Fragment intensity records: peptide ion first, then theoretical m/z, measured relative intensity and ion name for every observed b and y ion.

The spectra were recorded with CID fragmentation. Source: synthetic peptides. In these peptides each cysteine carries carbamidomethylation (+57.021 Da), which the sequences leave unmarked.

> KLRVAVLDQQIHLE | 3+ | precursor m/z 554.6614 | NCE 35
242.186|0.01 <b2+>
249.182|0.01 <b4++>
256.147|0.01 <y4++>
261.145|0.16 <y2+>
284.700|0.05 <b5++>
320.177|0.15 <y5++>
334.234|0.21 <b6++>
384.206|0.06 <y6++>
390.776|0.47 <b7++>
398.203|0.44 <y3+>
398.287|0.44 <b3+>
441.719|0.09 <y7++>
448.290|0.60 <b8++>
497.356|0.03 <b4+>
498.261|0.25 <y8++>
511.287|0.43 <y4+>
512.319|0.45 <b9++>
547.796|0.01 <y9++>
568.393|0.17 <b5+>
576.348|0.39 <b10++>
583.314|0.02 <y10++>
632.848|0.46 <y11++>
632.890|0.46 <b11++>
639.346|0.30 <y5+>
667.461|0.31 <b6+>
701.420|1.00 <b12++>
710.899|0.06 <y12++>
757.962|0.53 <b13++>
767.405|0.83 <y6+>
767.441|0.83 <y13++>
780.545|0.21 <b7+>
882.432|0.52 <y7+>
895.572|0.12 <b8+>
995.516|0.12 <y8+>
1023.631|0.02 <b9+>
1094.584|0.01 <y9+>
1151.690|0.01 <b10+>
1165.621|0.01 <y10+>
1264.690|0.01 <y11+>
1264.774|0.01 <b11+>

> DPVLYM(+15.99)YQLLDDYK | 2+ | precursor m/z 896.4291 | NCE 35
310.176|0.12 <y2+>
312.155|0.20 <b3+>
425.203|0.31 <y3+>
425.239|0.31 <b4+>
529.264|0.01 <y8++>
540.230|0.28 <y4+>
588.303|0.19 <b5+>
653.314|0.23 <y5+>
684.313|0.07 <y10++>
735.338|0.21 <b6+>
740.855|0.09 <y11++>
766.398|0.32 <y6+>
790.389|0.11 <y12++>
838.916|0.15 <y13++>
898.401|0.01 <b7+>
1026.460|0.19 <b8+>
1057.520|0.36 <y8+>
1139.544|0.21 <b9+>
1204.555|0.40 <y9+>
1252.628|0.29 <b10+>
1367.619|1.00 <y10+>
1367.655|1.00 <b11+>
1480.703|0.37 <y11+>
1482.682|0.09 <b12+>
1579.771|0.03 <y12+>
1645.745|0.06 <b13+>

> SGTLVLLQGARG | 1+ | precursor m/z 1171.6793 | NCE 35
359.193|0.01 <b4+>
360.199|0.02 <y4+>
458.261|0.09 <b5+>
488.258|0.11 <y5+>
571.345|0.18 <b6+>
601.342|0.06 <y6+>
684.429|0.14 <b7+>
714.426|0.10 <y7+>
812.488|0.12 <b8+>
813.494|0.09 <y8+>
869.509|0.08 <b9+>
926.578|0.17 <y9+>
940.546|0.05 <b10+>
1027.626|0.06 <y10+>
1084.647|0.07 <y11+>
1096.647|1.00 <b11+>

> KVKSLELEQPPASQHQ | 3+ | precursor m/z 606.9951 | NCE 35
222.152|0.01 <b4++>
228.171|0.03 <b2+>
250.117|0.01 <y4++>
284.135|0.03 <y2+>
334.162|0.09 <y6++>
343.216|0.01 <b6++>
356.266|0.05 <b3+>
382.688|1.00 <y7++>
399.758|0.04 <b7++>
412.194|0.02 <y3+>
443.298|0.05 <b4+>
446.717|0.07 <y8++>
464.279|0.08 <b8++>
499.226|0.10 <y4+>
511.239|0.09 <y9++>
528.308|0.51 <b9++>
556.382|0.07 <b5+>
567.781|0.06 <y10++>
570.263|0.20 <y5+>
625.361|0.03 <b11++>
632.302|0.03 <y11++>
660.880|0.06 <b12++>
667.316|0.34 <y6+>
685.424|0.13 <b6+>
688.844|0.04 <y12++>
704.396|0.08 <b13++>
732.360|0.04 <y13++>
764.369|0.97 <y7+>
768.425|0.05 <b14++>
796.407|0.11 <y14++>
798.508|0.10 <b7+>
836.954|0.91 <b15++>
845.942|0.43 <y15++>
892.427|0.04 <y8+>
927.551|0.15 <b8+>
1021.470|0.01 <y9+>
1055.609|0.36 <b9+>
1134.554|0.01 <y10+>
1263.596|0.01 <y11+>
1320.752|0.01 <b12+>

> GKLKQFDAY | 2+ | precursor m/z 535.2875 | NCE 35
182.081|0.31 <y1+>
186.124|0.22 <b2+>
214.155|0.01 <b4++>
253.118|0.30 <y2+>
278.184|0.01 <b5++>
299.208|0.17 <b3+>
351.719|0.06 <b6++>
368.145|0.04 <y3+>
386.187|0.07 <y6++>
427.303|0.29 <b4+>
442.729|0.01 <y7++>
444.751|1.00 <b8++>
506.777|0.04 <y8++>
515.214|0.06 <y4+>
555.361|0.13 <b5+>
643.272|0.12 <y5+>
702.430|0.26 <b6+>
771.367|0.34 <y6+>
817.457|0.59 <b7+>
884.451|0.61 <y7+>
888.494|0.51 <b8+>

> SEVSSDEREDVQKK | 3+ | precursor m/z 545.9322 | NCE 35
202.137|0.01 <y3++>
217.082|0.39 <b2+>
251.671|0.01 <y4++>
275.208|0.01 <y2+>
309.184|0.01 <y5++>
316.150|0.08 <b3+>
403.182|0.03 <b4+>
403.266|0.03 <y3+>
445.696|0.01 <b8++>
451.756|0.02 <y7++>
490.214|0.01 <b5+>
502.335|0.04 <y4+>
510.217|0.01 <b9++>
516.278|0.16 <y8++>
567.731|0.01 <b10++>
605.241|0.02 <b6+>
617.265|0.14 <b11++>
617.307|0.14 <y10++>
617.362|0.14 <y5+>
660.823|1.00 <y11++>
681.294|0.01 <b12++>
734.284|0.01 <b7+>
745.342|0.01 <b13++>
746.404|0.01 <y6+>
774.879|0.05 <y13++>
890.385|0.01 <b8+>
902.505|0.01 <y7+>
1019.428|0.01 <b9+>
1031.548|0.01 <y8+>
1134.455|0.01 <b10+>
1146.575|0.01 <y9+>
1233.523|0.01 <b11+>
1233.607|0.01 <y10+>
1361.582|0.01 <b12+>

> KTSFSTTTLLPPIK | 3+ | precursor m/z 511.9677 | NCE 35
147.113|0.01 <y1+>
179.128|0.01 <y3++>
227.655|0.03 <y4++>
230.150|0.01 <b2+>
232.629|0.01 <b4++>
260.197|0.01 <y2+>
276.145|0.01 <b5++>
284.197|0.03 <y5++>
326.669|0.01 <b6++>
340.739|0.03 <y6++>
357.250|0.01 <y3+>
377.193|0.02 <b7++>
391.263|0.09 <y7++>
427.716|0.06 <b8++>
441.787|0.03 <y8++>
454.302|1.00 <y4+>
464.250|0.01 <b4+>
484.258|0.22 <b9++>
492.310|0.02 <y9++>
535.826|0.01 <y10++>
540.800|0.82 <b10++>
551.282|0.01 <b5+>
567.386|0.47 <y5+>
589.327|0.01 <b11++>
637.853|0.01 <b12++>
652.330|0.03 <b6+>
680.471|0.16 <y6+>
694.395|0.11 <b13++>
703.401|0.01 <y13++>
753.378|0.05 <b7+>
781.518|0.06 <y7+>
854.425|0.06 <b8+>
882.566|0.01 <y8+>
967.509|0.08 <b9+>
983.614|0.01 <y9+>
1080.594|0.01 <b10+>

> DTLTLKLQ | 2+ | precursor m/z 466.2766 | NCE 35
147.076|0.03 <y1+>
217.082|0.20 <b2+>
251.173|0.01 <y4++>
260.160|0.07 <y2+>
301.697|0.01 <y5++>
330.166|0.12 <b3+>
358.239|0.22 <y6++>
388.255|0.26 <y3+>
393.242|0.02 <b7++>
408.763|0.02 <y7++>
431.214|0.28 <b4+>
501.340|0.52 <y4+>
544.298|0.10 <b5+>
602.387|1.00 <y5+>
672.393|0.05 <b6+>
715.471|0.52 <y6+>
785.477|0.16 <b7+>
816.519|0.01 <y7+>

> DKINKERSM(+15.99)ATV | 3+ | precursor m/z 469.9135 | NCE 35
179.110|0.01 <b3++>
219.134|0.07 <y2+>
236.132|0.01 <b4++>
244.129|0.05 <b2+>
290.171|0.01 <y3+>
300.179|0.01 <b5++>
357.213|0.04 <b3+>
405.195|0.02 <y7++>
437.206|0.16 <y4+>
442.751|0.44 <b7++>
471.256|0.01 <b4+>
524.238|0.05 <y5+>
526.264|0.07 <y9++>
559.785|0.07 <b9++>
582.806|0.28 <y10++>
595.303|0.27 <b10++>
599.351|0.02 <b5+>
645.827|1.00 <b11++>
680.340|0.02 <y6+>
728.394|0.01 <b6+>
809.382|0.01 <y7+>
884.495|0.01 <b7+>
937.477|0.01 <y8+>
971.527|0.01 <b8+>
1051.520|0.01 <y9+>
1118.562|0.01 <b9+>

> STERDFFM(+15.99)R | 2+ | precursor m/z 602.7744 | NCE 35
175.119|0.09 <y1+>
189.087|0.01 <b2+>
295.132|0.01 <b5++>
318.130|0.01 <b3+>
322.154|0.02 <y2+>
366.163|0.02 <y5++>
442.201|0.02 <b7++>
444.213|0.43 <y6++>
469.223|0.06 <y3+>
474.231|0.10 <b4+>
508.735|0.04 <y7++>
515.719|0.02 <b8++>
559.258|0.07 <y8++>
589.258|1.00 <b5+>
616.291|0.42 <y4+>
731.318|0.11 <y5+>
736.326|0.09 <b6+>
883.394|0.20 <b7+>
887.419|0.01 <y6+>
1016.462|0.01 <y7+>
1030.430|0.17 <b8+>

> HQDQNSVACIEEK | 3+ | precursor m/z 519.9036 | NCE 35
147.113|0.01 <y1+>
191.079|0.01 <b3++>
203.103|0.01 <y3++>
255.109|0.01 <b4++>
266.125|0.01 <b2+>
276.155|0.06 <y2+>
312.130|0.02 <b5++>
339.660|0.05 <y5++>
355.646|0.36 <b6++>
375.179|0.19 <y6++>
381.152|0.03 <b3+>
405.180|0.48 <b7++>
405.198|0.48 <y3+>
424.713|0.09 <y7++>
440.699|0.25 <b8++>
468.229|0.05 <y8++>
509.210|0.06 <b4+>
518.282|0.01 <y4+>
525.250|0.01 <y9++>
577.256|0.05 <b10++>
589.280|0.02 <y10++>
623.253|0.06 <b5+>
641.778|0.08 <b11++>
646.793|0.01 <y11++>
678.313|0.21 <y5+>
706.299|0.12 <b12++>
710.285|0.18 <b6+>
749.350|1.00 <y6+>
809.354|0.10 <b7+>
848.418|0.16 <y7+>
880.391|0.02 <b8+>
935.450|0.02 <y8+>
1040.421|0.01 <b9+>
1049.493|0.01 <y9+>
1153.505|0.01 <b10+>

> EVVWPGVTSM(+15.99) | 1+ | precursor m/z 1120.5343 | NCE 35
328.187|0.01 <b3+>
354.133|0.01 <y3+>
453.201|0.01 <y4+>
510.223|0.01 <y5+>
514.266|0.02 <b4+>
607.276|1.00 <y6+>
611.319|0.01 <b5+>
668.340|0.02 <b6+>
767.409|0.18 <b7+>
793.355|0.54 <y7+>
868.456|0.09 <b8+>
892.423|0.07 <y8+>
955.488|0.06 <b9+>
991.492|0.01 <y9+>